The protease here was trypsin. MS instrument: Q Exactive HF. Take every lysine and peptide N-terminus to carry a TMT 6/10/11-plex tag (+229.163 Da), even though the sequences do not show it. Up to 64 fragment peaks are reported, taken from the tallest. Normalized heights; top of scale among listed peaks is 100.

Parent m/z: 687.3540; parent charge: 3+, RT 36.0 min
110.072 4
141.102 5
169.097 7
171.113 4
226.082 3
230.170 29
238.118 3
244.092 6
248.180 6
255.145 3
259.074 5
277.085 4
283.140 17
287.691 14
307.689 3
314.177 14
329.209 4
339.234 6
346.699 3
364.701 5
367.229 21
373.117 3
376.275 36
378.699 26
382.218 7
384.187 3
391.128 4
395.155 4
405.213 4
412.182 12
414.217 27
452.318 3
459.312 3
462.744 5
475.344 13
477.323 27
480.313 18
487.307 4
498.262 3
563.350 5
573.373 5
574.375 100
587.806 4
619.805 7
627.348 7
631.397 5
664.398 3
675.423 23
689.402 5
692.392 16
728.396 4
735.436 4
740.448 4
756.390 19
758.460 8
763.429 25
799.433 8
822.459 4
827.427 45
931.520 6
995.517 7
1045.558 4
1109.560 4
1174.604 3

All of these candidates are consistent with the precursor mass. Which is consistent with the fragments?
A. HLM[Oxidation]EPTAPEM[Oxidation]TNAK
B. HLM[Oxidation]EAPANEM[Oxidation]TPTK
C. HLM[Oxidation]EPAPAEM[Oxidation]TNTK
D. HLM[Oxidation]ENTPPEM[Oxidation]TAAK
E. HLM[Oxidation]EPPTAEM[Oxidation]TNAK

Final answer: B, HLM[Oxidation]EAPANEM[Oxidation]TPTK.

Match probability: 99%
Fragment assignments: y1 = 376.28; y2 = 477.32; y3 = 574.38; y3++ = 287.69; y4 = 675.42; y5 = 822.46; b1 = 367.23; b2 = 480.31; b3 = 627.35; b3++ = 314.18; b4 = 756.39; b4++ = 378.70; b5 = 827.43; b5++ = 414.22; b6++ = 462.74; b7 = 995.52; b7++ = 498.26; b8 = 1109.56; b9++ = 619.81; y2-H2O = 459.31; y4-H2O++ = 329.21; y5-CH4SO = 758.46; b3-CH4SO = 563.35; b4-CH4SO = 692.39; b5-CH4SO = 763.43; b5-H2O++ = 405.21; b7-CH4SO = 931.52; b8-CH4SO = 1045.56; b9-CH4SO = 1174.60; a1 = 339.23; a2 = 452.32; a4 = 728.40; a5 = 799.43; internal AP-CO = 141.10; internal AP = 169.10; internal NE-H2O = 226.08; internal NE = 244.09; internal M[Oxidation]E-H2O = 259.07; internal M[Oxidation]E = 277.09; internal PAN = 283.14; internal NEM[Oxidation]-H2O = 373.12; internal NEM[Oxidation] = 391.13; internal PANE = 412.18; Imm-H = 110.07; cleaved tag = 230.17